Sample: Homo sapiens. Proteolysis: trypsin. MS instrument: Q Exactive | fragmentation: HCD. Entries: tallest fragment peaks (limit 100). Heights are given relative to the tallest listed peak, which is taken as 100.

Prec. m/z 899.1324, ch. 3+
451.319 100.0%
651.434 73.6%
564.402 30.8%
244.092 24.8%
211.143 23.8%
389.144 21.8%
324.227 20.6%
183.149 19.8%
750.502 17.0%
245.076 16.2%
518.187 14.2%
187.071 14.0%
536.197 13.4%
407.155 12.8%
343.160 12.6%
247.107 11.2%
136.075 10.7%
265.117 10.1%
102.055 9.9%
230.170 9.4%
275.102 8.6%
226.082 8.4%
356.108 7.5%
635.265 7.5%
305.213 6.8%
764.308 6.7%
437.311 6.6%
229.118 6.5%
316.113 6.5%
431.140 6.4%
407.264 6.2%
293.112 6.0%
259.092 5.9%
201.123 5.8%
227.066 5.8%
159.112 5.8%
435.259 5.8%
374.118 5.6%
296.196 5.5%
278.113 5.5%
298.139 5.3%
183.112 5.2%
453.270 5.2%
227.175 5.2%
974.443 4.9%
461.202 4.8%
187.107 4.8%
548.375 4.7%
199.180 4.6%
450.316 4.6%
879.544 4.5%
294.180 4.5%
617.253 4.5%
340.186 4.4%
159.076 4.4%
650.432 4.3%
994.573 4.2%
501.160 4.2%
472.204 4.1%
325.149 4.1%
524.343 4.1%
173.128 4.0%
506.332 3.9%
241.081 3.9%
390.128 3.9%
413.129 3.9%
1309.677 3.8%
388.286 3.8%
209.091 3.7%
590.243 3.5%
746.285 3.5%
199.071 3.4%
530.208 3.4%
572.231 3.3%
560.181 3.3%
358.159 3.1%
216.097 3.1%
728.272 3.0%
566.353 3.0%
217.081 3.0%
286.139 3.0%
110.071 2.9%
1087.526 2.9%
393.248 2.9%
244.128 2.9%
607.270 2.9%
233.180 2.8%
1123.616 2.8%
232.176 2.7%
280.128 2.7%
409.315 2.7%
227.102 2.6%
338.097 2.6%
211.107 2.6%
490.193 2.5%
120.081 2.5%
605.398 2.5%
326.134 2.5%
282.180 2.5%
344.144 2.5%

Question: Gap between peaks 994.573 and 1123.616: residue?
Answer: Peak-to-peak difference 129.043; matches glutamate (E), residue mass 129.043.

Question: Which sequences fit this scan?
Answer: EYNEVEPIILSVGEEDEVSIK[TMTpro] - confident

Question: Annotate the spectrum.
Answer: 102.055 (a_1), 136.075 (imm Y), 159.076 (internal GE-28), 159.112 (internal SV-28), 173.128 (internal LS-28), 183.112 (internal LS-18), 183.149 (internal PI-28), 187.071 (internal GE), 187.107 (internal SV), 199.180 (internal II-28), 201.123 (internal LS), 209.091 (internal EP-18), 211.107 (internal EV-18), 211.143 (internal PI), 216.097 (internal NE-28), 217.081 (internal ED-28), 226.082 (internal NE-18), 227.066 (internal ED-18), 227.102 (internal EP), 227.175 (internal II), 229.118 (internal EV), 241.081 (internal EE-18), 244.092 (internal NE), 244.128 (internal SVG), 245.076 (internal ED), 259.092 (internal EE), 265.117 (a_2), 275.102 (b_2-18), 278.113 (internal YN), 286.139 (internal VGE), 293.112 (b_2), 305.213 (cleaved tag), 316.113 (internal GEE), 324.227 (internal PII), 325.149 (internal NEV-18), 326.134 (internal DEV-18), 340.186 (internal EPI), 343.160 (internal NEV), 344.144 (internal DEV), 356.108 (internal EED-18), 358.159 (internal EVE), 374.118 (internal EED), 389.144 (b_3-18), 390.128 (b_3-17), 407.155 (b_3), 431.140 (internal GEED), 437.311 (internal PIIL), 451.319 (y_1), 453.270 (internal EPII), 472.204 (internal NEVE), 518.187 (b_4-18), 524.343 (internal PIILS), 536.197 (b_4), 564.402 (y_2), 607.270 (a_5), 617.253 (b_5-18), 635.265 (b_5), 651.434 (y_3), 750.502 (y_4), 764.308 (b_6), 879.544 (y_5), 974.443 (b_8), 994.573 (y_6), 1087.526 (b_9), 1123.616 (y_7), 1309.677 (y_9)

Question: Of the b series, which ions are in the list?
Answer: b2, b3, b4, b5, b6, b8 and b9.

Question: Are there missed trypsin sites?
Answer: None were missed.